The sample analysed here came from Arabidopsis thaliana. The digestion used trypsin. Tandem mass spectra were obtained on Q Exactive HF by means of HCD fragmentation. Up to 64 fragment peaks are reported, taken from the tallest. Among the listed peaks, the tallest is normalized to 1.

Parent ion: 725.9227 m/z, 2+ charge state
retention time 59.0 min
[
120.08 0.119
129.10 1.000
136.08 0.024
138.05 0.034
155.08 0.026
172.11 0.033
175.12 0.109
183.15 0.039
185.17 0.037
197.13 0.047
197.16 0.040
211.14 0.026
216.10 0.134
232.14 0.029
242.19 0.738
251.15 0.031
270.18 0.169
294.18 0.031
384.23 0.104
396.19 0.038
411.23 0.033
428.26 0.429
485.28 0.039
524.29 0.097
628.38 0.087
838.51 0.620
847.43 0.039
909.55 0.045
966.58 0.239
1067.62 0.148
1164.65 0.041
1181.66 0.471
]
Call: [+57.0215]-VLNTGAPITVPVGR [moderate]
Observed mass: 1449.831 Da
Interpreted peaks: 129.10 [a1] | 242.19 [a2] | 838.51 [y8] | 1181.66 [y12] | 428.26 [y4] | 966.58 [y10] | 270.18 [b2] | 1067.62 [y11] | 216.10 [NT internal] | 175.12 [y1] | 384.23 [b3] | 524.29 [b5-H2O] | 628.38 [y6] | 197.13 [VP internal] | 909.55 [y9] | 183.15 [PI-CO internal] | 411.23 [y4-NH3] | 232.14 [y2] | 211.14 [PI internal]